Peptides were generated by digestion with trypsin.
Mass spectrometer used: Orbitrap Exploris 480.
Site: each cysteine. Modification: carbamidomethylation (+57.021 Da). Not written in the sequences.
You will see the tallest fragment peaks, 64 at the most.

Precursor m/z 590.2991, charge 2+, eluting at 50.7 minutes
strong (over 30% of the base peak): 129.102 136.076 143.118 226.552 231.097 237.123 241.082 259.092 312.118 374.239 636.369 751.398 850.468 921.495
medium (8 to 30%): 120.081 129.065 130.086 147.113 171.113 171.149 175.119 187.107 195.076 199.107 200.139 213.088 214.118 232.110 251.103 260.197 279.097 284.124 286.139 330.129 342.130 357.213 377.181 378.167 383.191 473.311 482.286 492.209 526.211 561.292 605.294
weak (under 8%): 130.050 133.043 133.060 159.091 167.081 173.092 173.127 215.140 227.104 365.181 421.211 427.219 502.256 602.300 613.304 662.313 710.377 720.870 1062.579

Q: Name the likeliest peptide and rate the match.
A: EEAVDYVNIK
Confidence: 0.99

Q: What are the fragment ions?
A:
| m/z | ion |
|---|---|
| 129.102 | y1-H2O+ |
| 130.086 | y1-NH3+ |
| 136.076 | imm Y |
| 143.118 | AV-CO internal |
| 147.113 | y1+ |
| 171.113 | AV internal |
| 214.118 | VN internal |
| 231.097 | a2+ |
| 241.082 | b2-H2O+ |
| 251.103 | DY-CO internal |
| 259.092 | b2+ |
| 260.197 | y2+ |
| 279.097 | DY internal |
| 286.139 | AVD internal |
| 312.118 | b3-H2O+ |
| 330.129 | b3+ |
| 357.213 | y3-NH3+ |
| 374.239 | y3+ |
| 377.181 | YVN internal |
| 378.167 | VDY internal |
| 473.311 | y4+ |
| 492.209 | DYVN internal |
| 526.211 | b5-H2O+ |
| 636.369 | y5+ |
| 751.398 | y6+ |
| 850.468 | y7+ |
| 921.495 | y8+ |

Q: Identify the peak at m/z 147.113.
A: m/z 147.113 is y1+: the last residue (K), charge 1+.

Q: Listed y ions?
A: y1, y2, y3, y4, y5, y6, y7 and y8.